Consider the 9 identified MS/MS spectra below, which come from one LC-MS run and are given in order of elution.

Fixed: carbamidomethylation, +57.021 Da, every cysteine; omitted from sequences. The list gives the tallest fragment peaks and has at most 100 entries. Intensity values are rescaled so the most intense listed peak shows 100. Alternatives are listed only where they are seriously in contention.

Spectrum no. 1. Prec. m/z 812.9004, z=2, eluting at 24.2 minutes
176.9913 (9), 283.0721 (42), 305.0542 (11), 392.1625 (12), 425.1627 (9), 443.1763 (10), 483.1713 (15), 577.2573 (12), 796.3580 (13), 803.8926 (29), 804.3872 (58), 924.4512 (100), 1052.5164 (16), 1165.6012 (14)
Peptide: QTTELQPLHGEESR
How sure: probable
Alternatives: none in contention
Fragment annotation:
| m/z | ion |
|---|---|
| 443.1763 | b4-NH3+ |
| 577.2573 | y5+ |
| 803.8926 | precursor-H2O++ |
| 804.3872 | precursor-NH3++ |
| 924.4512 | y8+ |
| 1052.5164 | y9+ |
| 1165.6012 | y10+ |

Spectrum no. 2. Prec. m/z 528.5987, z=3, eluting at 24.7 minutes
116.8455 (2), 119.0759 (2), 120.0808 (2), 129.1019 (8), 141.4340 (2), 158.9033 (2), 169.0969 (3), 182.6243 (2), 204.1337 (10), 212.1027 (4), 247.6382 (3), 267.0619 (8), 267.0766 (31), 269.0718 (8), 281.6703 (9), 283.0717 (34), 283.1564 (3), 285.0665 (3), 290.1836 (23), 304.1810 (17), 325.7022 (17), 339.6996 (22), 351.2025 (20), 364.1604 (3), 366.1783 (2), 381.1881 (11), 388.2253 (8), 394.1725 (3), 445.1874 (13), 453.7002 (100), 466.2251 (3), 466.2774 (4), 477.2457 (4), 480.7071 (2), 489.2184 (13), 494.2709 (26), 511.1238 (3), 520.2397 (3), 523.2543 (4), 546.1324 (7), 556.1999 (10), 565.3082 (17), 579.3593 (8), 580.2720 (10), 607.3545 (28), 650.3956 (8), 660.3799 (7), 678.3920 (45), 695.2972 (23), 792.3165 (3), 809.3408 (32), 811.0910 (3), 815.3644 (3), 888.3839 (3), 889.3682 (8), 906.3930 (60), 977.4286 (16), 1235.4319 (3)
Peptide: KDHLIAPNDNDFGK
How sure: secure
Alternatives: none in contention
Fragment annotation:
| m/z | ion |
|---|---|
| 120.0808 | immonium F |
| 129.1019 | y1-H2O+ |
| 169.0969 | int AP |
| 204.1337 | y2+ |
| 212.1027 | int PN |
| 247.6382 | b4++ |
| 304.1810 | b5++ |
| 339.6996 | b6++ |
| 351.2025 | y3+ |
| 364.1604 | b3-NH3+ |
| 366.1783 | int DHL |
| 381.1881 | b3+ |
| 388.2253 | b7++ |
| 445.1874 | y8-NH3++ |
| 453.7002 | y8++ |
| 466.2251 | y4+ |
| 466.2774 | a4+ |
| 477.2457 | b4-NH3+ |
| 480.7071 | y9-NH3++ |
| 489.2184 | y9++ |
| 494.2709 | b4+ |
| 556.1999 | int PNDND |
| 579.3593 | a5+ |
| 580.2720 | y5+ |
| 607.3545 | b5+ |
| 650.3956 | a6+ |
| 660.3799 | b6-H2O+ |
| 678.3920 | b6+ |
| 695.2972 | y6+ |
| 792.3165 | y7-NH3+ |
| 809.3408 | y7+ |
| 888.3839 | y8-H2O+ |
| 889.3682 | y8-NH3+ |
| 906.3930 | y8+ |
| 977.4286 | y9+ |

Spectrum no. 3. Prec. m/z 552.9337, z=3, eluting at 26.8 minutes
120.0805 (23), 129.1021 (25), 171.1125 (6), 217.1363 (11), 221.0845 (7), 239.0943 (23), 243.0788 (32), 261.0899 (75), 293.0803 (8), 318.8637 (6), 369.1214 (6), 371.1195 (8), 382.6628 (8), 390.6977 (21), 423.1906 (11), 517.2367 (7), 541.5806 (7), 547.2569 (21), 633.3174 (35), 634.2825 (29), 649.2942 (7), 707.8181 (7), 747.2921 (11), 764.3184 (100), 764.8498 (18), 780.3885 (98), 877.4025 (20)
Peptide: KGDFSNDIFDNKEK
How sure: probable
Alternatives: none in contention
Fragment annotation:
| m/z | ion |
|---|---|
| 120.0805 | immonium F |
| 129.1021 | y1-H2O+ |
| 382.6628 | b7++ |
| 390.6977 | y6++ |
| 517.2367 | b5-H2O+ |
| 547.2569 | precursor-NH3+++ |
| 633.3174 | y5+ |
| 649.2942 | b6+ |
| 747.2921 | b7-NH3+ |
| 764.3184 | b7+ |
| 764.8498 | y13++ |
| 780.3885 | y6+ |
| 877.4025 | b8+ |

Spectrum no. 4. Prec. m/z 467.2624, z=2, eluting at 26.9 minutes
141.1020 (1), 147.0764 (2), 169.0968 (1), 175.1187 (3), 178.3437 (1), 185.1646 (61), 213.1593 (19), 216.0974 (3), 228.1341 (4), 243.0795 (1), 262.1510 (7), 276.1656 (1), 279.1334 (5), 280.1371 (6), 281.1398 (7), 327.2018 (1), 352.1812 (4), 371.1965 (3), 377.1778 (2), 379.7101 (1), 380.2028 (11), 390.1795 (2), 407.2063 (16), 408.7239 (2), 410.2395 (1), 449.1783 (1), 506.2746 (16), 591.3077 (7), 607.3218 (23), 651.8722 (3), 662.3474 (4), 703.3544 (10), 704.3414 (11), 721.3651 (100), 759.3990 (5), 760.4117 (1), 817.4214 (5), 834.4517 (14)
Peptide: VLNTVMTR
How sure: secure
Alternatives: none in contention
Fragment annotation:
| m/z | ion |
|---|---|
| 175.1187 | y1+ |
| 185.1646 | a2+ |
| 213.1593 | b2+ |
| 216.0974 | int NT |
| 228.1341 | int LN |
| 276.1656 | y2+ |
| 327.2018 | b3+ |
| 352.1812 | y6-H2O++ |
| 390.1795 | y3-NH3+ |
| 407.2063 | y3+ |
| 408.7239 | y7-H2O++ |
| 410.2395 | b4-H2O+ |
| 506.2746 | y4+ |
| 607.3218 | y5+ |
| 703.3544 | y6-H2O+ |
| 704.3414 | y6-NH3+ |
| 721.3651 | y6+ |
| 759.3990 | b7+ |
| 817.4214 | y7-NH3+ |
| 834.4517 | y7+ |

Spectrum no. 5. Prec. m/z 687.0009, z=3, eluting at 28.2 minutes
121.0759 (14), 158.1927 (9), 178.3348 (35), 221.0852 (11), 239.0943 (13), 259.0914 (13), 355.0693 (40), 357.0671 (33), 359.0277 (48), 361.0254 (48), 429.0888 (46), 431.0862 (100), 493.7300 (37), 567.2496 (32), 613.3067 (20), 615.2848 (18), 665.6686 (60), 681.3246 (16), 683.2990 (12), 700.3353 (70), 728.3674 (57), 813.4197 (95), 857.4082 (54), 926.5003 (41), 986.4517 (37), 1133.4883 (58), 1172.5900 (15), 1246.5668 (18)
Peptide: RATDNGLEEM[Oxidation]ILSSNHQK
How sure: probable
Alternatives: none in contention
Fragment annotation:
| m/z | ion |
|---|---|
| 259.0914 | int EE |
| 493.7300 | b9++ |
| 567.2496 | b10++ |
| 613.3067 | y5+ |
| 615.2848 | b6+ |
| 665.6686 | precursor-CH4SO+++ |
| 681.3246 | precursor-NH3+++ |
| 700.3353 | y6+ |
| 728.3674 | b7+ |
| 813.4197 | y7+ |
| 857.4082 | b8+ |
| 926.5003 | y8+ |
| 986.4517 | b9+ |
| 1133.4883 | b10+ |
| 1246.5668 | b11+ |

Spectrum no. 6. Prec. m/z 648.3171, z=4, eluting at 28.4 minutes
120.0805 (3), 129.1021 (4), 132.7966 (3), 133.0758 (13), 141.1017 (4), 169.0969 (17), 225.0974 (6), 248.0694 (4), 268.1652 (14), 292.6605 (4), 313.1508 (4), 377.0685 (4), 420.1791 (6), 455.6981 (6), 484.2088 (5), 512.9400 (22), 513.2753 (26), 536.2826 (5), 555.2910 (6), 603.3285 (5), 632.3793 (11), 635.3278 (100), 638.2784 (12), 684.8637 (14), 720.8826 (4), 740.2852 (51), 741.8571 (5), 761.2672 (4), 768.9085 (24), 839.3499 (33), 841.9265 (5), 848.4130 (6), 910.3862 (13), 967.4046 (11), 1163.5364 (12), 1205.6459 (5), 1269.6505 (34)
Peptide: SHVEDGDVAGSPAVPPAEQDPM[Oxidation]KLK
How sure: probable
Alternatives: none in contention
Fragment annotation:
| m/z | ion |
|---|---|
| 129.1021 | y1-H2O+ |
| 141.1017 | int PA-CO |
| 169.0969 | int PA |
| 225.0974 | b2+ |
| 268.1652 | y4++ |
| 313.1508 | int AGSP |
| 420.1791 | b8++ |
| 455.6981 | b9++ |
| 484.2088 | b10++ |
| 512.9400 | y14+++ |
| 513.2753 | y14+++ M+1 |
| 603.3285 | y11-CH4SO++ |
| 632.3793 | y5+ |
| 635.3278 | y11++ |
| 638.2784 | int PPAEQD |
| 684.8637 | y12++ |
| 740.2852 | b7+ |
| 768.9085 | y14++ |
| 839.3499 | b8+ |
| 910.3862 | b9+ |
| 967.4046 | b10+ |
| 1205.6459 | y11-CH4SO+ |
| 1269.6505 | y11+ |

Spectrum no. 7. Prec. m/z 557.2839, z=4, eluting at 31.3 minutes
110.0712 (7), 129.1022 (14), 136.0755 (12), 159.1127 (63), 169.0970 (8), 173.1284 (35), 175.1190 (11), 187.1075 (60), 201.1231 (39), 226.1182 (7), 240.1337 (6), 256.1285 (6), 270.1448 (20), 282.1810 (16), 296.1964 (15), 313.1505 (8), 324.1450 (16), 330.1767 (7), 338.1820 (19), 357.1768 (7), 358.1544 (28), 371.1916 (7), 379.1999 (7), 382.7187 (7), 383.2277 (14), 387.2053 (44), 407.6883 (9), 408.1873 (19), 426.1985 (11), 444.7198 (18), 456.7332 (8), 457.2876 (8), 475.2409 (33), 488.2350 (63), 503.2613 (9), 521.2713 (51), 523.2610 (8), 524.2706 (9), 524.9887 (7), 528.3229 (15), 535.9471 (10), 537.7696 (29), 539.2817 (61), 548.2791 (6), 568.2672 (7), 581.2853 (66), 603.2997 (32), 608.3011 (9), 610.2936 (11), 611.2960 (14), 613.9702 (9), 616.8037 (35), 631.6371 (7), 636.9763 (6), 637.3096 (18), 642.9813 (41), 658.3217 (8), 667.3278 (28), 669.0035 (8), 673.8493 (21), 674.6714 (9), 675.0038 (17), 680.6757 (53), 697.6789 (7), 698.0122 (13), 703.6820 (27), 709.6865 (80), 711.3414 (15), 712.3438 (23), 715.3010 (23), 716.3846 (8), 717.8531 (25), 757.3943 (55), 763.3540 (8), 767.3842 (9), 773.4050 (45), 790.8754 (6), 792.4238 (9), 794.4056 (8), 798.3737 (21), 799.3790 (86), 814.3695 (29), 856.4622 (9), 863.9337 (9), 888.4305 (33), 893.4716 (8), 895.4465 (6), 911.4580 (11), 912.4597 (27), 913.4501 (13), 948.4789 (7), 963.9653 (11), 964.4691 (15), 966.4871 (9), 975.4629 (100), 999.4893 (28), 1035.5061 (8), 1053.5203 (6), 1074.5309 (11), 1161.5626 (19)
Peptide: VSLSNKYTTASVSDGLQHYR
How sure: secure
Alternatives: none in contention
Fragment annotation:
| m/z | ion |
|---|---|
| 110.0712 | immonium H |
| 136.0755 | immonium Y |
| 159.1127 | a2+ |
| 169.0970 | b2-H2O+ |
| 173.1284 | int SL-CO |
| 175.1190 | y1+ |
| 187.1075 | b2+ |
| 201.1231 | int SL |
| 282.1810 | b3-H2O+ |
| 330.1767 | int SNK |
| 338.1820 | y2+ |
| 387.2053 | y6++ |
| 444.7198 | y7++ |
| 475.2409 | y3+ |
| 488.2350 | y8++ |
| 537.7696 | y9++ |
| 581.2853 | y10++ |
| 603.2997 | y4+ |
| 613.9702 | y16+++ |
| 616.8037 | y11++ |
| 642.9813 | y17+++ |
| 658.3217 | y12-H2O++ |
| 667.3278 | y12++ |
| 680.6757 | y18+++ |
| 709.6865 | y19+++ |
| 716.3846 | y5+ |
| 717.8531 | y13++ |
| 773.4050 | y6+ |
| 790.8754 | y14-NH3++ |
| 792.4238 | b7+ |
| 799.3790 | y14++ |
| 888.4305 | y7+ |
| 893.4716 | b8+ |
| 963.9653 | y17++ |
| 964.4691 | y17++ M+1 |
| 975.4629 | y8+ |
| 1074.5309 | y9+ |
| 1161.5626 | y10+ |

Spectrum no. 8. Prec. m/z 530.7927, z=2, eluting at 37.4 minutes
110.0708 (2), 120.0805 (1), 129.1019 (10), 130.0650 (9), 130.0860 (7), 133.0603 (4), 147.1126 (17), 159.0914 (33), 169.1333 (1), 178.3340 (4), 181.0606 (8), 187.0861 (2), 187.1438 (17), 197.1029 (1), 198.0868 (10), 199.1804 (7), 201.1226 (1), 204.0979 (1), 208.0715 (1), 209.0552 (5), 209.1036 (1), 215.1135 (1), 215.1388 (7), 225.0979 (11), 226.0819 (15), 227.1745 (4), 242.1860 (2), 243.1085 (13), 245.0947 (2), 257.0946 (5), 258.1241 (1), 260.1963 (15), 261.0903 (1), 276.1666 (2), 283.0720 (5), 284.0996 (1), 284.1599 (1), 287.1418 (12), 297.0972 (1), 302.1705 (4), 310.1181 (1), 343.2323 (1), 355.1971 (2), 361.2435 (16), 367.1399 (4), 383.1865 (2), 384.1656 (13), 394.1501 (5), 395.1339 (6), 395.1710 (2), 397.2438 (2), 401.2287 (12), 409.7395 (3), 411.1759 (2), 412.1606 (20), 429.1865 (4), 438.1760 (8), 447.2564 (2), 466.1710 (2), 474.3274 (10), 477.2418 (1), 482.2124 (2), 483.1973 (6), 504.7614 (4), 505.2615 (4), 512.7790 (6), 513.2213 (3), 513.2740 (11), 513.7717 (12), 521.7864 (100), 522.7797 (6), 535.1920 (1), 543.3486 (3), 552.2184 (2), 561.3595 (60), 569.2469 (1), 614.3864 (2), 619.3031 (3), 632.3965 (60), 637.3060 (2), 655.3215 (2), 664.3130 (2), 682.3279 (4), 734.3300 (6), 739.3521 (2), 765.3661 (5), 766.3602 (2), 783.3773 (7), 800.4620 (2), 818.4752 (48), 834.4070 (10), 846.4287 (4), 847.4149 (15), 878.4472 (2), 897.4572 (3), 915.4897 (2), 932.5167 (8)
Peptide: QNWASLTLK
How sure: secure
Alternatives: none in contention
Fragment annotation:
| m/z | ion |
|---|---|
| 129.1019 | y1-H2O+ |
| 130.0860 | y1-NH3+ |
| 147.1126 | y1+ |
| 159.0914 | immonium W |
| 187.1438 | int LT-CO |
| 201.1226 | int SL |
| 215.1135 | a2+ |
| 215.1388 | int LT |
| 225.0979 | b2-H2O+ |
| 226.0819 | b2-NH3+ |
| 242.1860 | y2-H2O+ |
| 243.1085 | b2+ |
| 258.1241 | int WA |
| 260.1963 | y2+ |
| 284.1599 | int SLT-H2O |
| 302.1705 | int SLT |
| 343.2323 | y3-H2O+ |
| 361.2435 | y3+ |
| 401.2287 | y7-NH3++ |
| 409.7395 | y7++ |
| 411.1759 | b3-H2O+ |
| 412.1606 | b3-NH3+ |
| 429.1865 | b3+ |
| 474.3274 | y4+ |
| 482.2124 | b4-H2O+ |
| 483.1973 | b4-NH3+ |
| 521.7864 | precursor-H2O++ |
| 543.3486 | y5-H2O+ |
| 561.3595 | y5+ |
| 569.2469 | b5-H2O+ |
| 614.3864 | y6-H2O+ |
| 632.3965 | y6+ |
| 682.3279 | b6-H2O+ |
| 783.3773 | b7-H2O+ |
| 800.4620 | y7-H2O+ |
| 818.4752 | y7+ |
| 915.4897 | y8-NH3+ |
| 932.5167 | y8+ |

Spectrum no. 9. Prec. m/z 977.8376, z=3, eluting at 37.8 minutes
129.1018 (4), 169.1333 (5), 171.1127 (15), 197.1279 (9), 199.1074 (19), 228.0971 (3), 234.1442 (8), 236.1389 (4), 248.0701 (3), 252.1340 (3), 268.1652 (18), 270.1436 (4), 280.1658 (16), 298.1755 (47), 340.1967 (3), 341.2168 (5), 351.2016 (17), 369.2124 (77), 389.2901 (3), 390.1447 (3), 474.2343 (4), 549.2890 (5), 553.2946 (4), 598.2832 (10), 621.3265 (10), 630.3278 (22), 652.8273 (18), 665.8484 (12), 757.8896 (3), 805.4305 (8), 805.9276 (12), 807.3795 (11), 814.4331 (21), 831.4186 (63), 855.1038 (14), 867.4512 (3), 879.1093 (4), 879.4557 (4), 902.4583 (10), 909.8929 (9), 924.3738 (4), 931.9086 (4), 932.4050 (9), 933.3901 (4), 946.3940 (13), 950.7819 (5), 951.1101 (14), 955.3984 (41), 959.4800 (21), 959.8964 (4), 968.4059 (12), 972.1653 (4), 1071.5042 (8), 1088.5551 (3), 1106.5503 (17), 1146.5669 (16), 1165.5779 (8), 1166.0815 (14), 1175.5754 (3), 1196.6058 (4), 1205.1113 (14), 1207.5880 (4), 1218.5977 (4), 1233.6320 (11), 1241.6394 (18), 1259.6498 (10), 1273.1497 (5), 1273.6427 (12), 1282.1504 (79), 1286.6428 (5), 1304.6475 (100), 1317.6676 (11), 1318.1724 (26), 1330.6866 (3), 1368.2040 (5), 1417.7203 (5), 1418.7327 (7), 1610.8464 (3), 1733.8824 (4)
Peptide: TPVAPGPPSHFSPNKLPTFGAPGQSLDSK
How sure: secure
Alternatives: none in contention
Fragment annotation:
| m/z | ion |
|---|---|
| 129.1018 | y1-H2O+ |
| 169.1333 | int PV-CO |
| 171.1127 | a2+ |
| 197.1279 | int PV |
| 199.1074 | b2+ |
| 234.1442 | y2+ |
| 252.1340 | int PGP |
| 268.1652 | int PVA |
| 280.1658 | b3-H2O+ |
| 298.1755 | b3+ |
| 340.1967 | int PNK |
| 341.2168 | a4+ |
| 351.2016 | b4-H2O+ |
| 369.2124 | b4+ |
| 474.2343 | int PTFGA |
| 549.2890 | y5+ |
| 598.2832 | int PGQSLD |
| 652.8273 | y13++ |
| 757.8896 | b15++ |
| 805.4305 | b16-H2O++ |
| 805.9276 | b16-H2O++ M+1 |
| 814.4331 | b16++ |
| 831.4186 | y8+ |
| 902.4583 | y9+ |
| 959.4800 | y10+ |
| 972.1653 | precursor-NH3+++ |
| 1088.5551 | b11+ |
| 1106.5503 | y11+ |
| 1175.5754 | b12+ |
| 1196.6058 | y23-NH3++ |
| 1205.1113 | y23++ |
| 1207.5880 | y12+ |
| 1233.6320 | y24++ |
| 1273.1497 | y25-H2O++ |
| 1273.6427 | y25-NH3++ |
| 1282.1504 | y25++ |
| 1286.6428 | y13-H2O+ |
| 1304.6475 | y13+ |
| 1317.6676 | y26++ |
| 1318.1724 | y26++ M+1 |
| 1417.7203 | y14+ |
| 1418.7327 | y14+ M+1 |

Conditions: The digest was prepared with trypsin. Run on Orbitrap Fusion Lumos, fragmented with HCD.